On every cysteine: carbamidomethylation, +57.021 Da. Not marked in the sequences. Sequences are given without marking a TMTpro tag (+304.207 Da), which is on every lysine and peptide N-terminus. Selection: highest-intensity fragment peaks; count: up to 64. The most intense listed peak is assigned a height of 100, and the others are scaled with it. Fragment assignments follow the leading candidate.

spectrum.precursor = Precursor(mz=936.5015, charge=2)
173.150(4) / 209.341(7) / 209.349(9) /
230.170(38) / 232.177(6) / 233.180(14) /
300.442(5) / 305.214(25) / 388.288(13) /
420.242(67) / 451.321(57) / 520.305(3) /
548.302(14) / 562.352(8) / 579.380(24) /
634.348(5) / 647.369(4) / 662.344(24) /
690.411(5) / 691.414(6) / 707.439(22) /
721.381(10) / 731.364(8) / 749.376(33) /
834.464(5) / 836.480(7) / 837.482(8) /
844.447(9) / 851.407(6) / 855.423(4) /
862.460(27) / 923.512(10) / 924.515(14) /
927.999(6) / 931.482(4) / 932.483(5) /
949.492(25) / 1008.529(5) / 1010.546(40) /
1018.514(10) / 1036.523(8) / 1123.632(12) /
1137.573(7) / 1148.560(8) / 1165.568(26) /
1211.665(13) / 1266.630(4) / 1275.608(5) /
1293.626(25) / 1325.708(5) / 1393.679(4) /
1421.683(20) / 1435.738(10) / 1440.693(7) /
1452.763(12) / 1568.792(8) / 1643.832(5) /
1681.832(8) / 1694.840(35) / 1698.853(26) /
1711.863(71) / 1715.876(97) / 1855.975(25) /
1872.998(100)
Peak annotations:
- b1, 420.24
- y1, 451.32
- y6, 1010.55
- b4, 749.38
- b5, 862.46
- b8, 1165.57
- cleaved tag, 305.21
- b6, 949.49
- b9, 1293.63
- y2, 579.38
- b3, 662.34
- y3, 707.44
- b10, 1421.68
- b2, 548.30
- y7, 1123.63
- y10, 1452.76
- y10-NH3, 1435.74
- y5, 923.51
- b7-H2O, 1018.51
- a4, 721.38
- b5-H2O, 844.45
- b7, 1036.52
- y2-NH3, 562.35
- b4-H2O, 731.36
- y4, 836.48
- a8, 1137.57
- a3, 634.35
- b9-H2O, 1275.61
- a5, 834.46
- a7, 1008.53
- y3-NH3, 690.41
- b6-H2O, 931.48
- a2, 520.31
Possible peptides:
1. DQNSLSSEQQK (confidence 99%)
PTMs: only the fixed ones
Monoisotopic mass: 1870.9882 Da
Precursor mass error: +0.2 ppm
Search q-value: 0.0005
From protein: Lysophospholipid acyltransferase 5 (LPCAT3, Q6P1A2)
Protein positions: 165-175
Measured neutral mass: 1870.988 Da
Order taken from the database: none

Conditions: Source organism: Homo sapiens. The proteins had been digested by trypsin. The mass spectrometer used for acquisition was Q Exactive HF-X. The peak lists were processed by MaxQuant, which moves fragments of known charge to their 1+ m/z.